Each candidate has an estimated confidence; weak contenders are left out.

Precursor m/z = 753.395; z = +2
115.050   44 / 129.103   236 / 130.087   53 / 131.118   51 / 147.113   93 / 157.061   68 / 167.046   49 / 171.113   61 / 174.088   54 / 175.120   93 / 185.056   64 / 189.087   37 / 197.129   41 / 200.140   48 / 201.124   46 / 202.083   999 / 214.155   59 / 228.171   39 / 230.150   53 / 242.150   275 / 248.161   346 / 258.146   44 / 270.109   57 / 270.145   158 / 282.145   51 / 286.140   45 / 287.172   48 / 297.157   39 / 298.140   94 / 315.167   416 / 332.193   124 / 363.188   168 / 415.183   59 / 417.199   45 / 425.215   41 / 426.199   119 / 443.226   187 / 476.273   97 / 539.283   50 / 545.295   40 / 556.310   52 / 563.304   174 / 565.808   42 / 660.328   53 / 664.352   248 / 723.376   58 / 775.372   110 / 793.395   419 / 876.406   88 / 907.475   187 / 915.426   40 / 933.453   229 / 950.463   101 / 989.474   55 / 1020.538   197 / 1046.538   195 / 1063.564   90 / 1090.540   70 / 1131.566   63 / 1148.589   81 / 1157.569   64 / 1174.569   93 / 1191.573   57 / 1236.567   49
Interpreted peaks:
ion	m/z
y1	147.113
y2	248.161
y3	363.188
y4	476.273
y5	563.304
y6	664.352
y7	793.395
y9	1063.564
b2	202.083
b3	315.167
b4	443.226
b5	556.310
y1-H2O	129.103
y1-NH3	130.087
y2-H2O	230.150
y5-H2O	545.295
y8-NH3	933.453
y9-NH3	1046.538
b2-NH3	185.056
b3-H2O	297.157
b3-NH3	298.140
b4-H2O	425.215
b4-NH3	426.199
b5-NH3	539.283
a2	174.088
a3	287.172
internal TS	189.087
internal SL	201.124
internal LQ-CO	214.155
internal LQ	242.150
internal TSLD	417.199
Call: SNLQIR(+0.98)ETSLDTK
Probability: 0.99
Chemical formula: C62H108N18O25
Share of listed intensity explained: 67%
Protein match: Glial fibrillary acidic protein (GFAP, P14136)
Position in protein: 385-397
Measured neutral mass: 1504.775 Da

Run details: Sample: Homo sapiens. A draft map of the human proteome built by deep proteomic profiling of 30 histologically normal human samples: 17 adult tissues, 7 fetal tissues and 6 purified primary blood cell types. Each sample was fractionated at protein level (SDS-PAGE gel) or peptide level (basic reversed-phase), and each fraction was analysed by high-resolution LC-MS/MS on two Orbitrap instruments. Sample conditions: clinical group: histologically normal; time: adult; material: spinal cord; extract: SDS-PAGE gel protein fractionation; method: gel fractionation, LTQ Orbitrap Elite; fraction: 16. MS/MS fragmentation: HCD.